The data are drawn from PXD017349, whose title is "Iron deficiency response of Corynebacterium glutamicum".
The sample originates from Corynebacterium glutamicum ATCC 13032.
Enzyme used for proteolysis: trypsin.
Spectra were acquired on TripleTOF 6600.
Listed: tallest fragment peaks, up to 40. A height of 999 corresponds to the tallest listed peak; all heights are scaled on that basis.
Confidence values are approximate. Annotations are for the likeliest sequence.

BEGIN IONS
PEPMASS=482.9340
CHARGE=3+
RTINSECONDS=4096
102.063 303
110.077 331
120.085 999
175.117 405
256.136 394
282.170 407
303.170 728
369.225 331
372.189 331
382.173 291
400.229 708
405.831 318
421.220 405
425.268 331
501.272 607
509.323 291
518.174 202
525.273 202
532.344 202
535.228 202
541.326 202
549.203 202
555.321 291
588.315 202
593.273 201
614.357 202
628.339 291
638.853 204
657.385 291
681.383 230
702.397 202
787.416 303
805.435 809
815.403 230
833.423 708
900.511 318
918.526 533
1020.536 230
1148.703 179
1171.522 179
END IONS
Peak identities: 175.117 y1 +R, 303.170 y3 +AG, 400.229 y4 +P, 501.272 y5 +T, 614.357 y6 +L, 555.321 b5, 702.397 b6 +F, 833.423 b7 +M, 815.403 b7-H2O, 628.339 b12-NH3^2, 805.435 a7
Sequences that fit:
1) EGIRVFMLTPAGR, probability 99%
Mods: none | Chemical formula: C64H107N19O17S | Matched intensity: 37% | Taxon: Corynebacterium glutamicum